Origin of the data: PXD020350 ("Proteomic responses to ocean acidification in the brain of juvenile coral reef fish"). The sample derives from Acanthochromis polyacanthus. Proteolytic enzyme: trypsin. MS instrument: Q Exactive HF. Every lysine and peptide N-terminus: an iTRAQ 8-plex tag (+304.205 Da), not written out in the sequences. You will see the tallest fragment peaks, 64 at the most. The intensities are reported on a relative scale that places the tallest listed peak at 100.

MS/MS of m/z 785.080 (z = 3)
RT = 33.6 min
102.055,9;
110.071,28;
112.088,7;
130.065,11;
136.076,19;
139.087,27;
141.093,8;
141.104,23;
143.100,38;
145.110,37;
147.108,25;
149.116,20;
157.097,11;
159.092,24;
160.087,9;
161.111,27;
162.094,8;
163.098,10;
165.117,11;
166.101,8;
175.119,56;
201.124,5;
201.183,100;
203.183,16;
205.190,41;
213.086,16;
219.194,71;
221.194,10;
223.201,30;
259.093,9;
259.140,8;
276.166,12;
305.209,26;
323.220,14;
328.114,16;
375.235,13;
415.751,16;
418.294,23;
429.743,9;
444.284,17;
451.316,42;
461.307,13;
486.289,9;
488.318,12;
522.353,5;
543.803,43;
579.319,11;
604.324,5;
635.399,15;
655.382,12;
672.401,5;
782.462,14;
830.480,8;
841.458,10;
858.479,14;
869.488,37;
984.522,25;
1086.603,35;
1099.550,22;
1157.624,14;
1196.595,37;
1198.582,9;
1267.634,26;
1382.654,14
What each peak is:
  112.088 Imm-R-NH3
  159.092 Imm-W
  175.119 y(1)
  259.140 y(2)-NH3
  276.166 y(2)
  328.114 int(PDD)
  375.235 y(3)
  429.743 b(4)(2+)
  461.307 b(1)
  486.289 b(5)(2+)
  488.318 y(4)
  543.803 b(6)(2+)
  579.319 b(7)(2+)
  635.399 y(5)
  655.382 b(3)-NH3
  672.401 b(3)
  782.462 y(6)
  841.458 b(4)-NH3
  858.479 b(4)
  869.488 y(7)
  984.522 y(8)
  1086.603 b(6)
  1099.550 y(9)
  1157.624 b(7)
  1196.595 y(10)
  1267.634 y(11)
  1382.654 y(12)
Best candidate: RPNWIDAPDDSFFLVTR
Confidence: 99%
Modified residues: only the fixed ones
Formula: C101[13C]7H161N28[15N]O30
Calculated mass: 2352.2169 Da
Cleavages seen: 15 of 16
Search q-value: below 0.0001
Source protein: Metastasis associated 1 family, member 3 (A0A3Q1FXX4)
Location: 625-641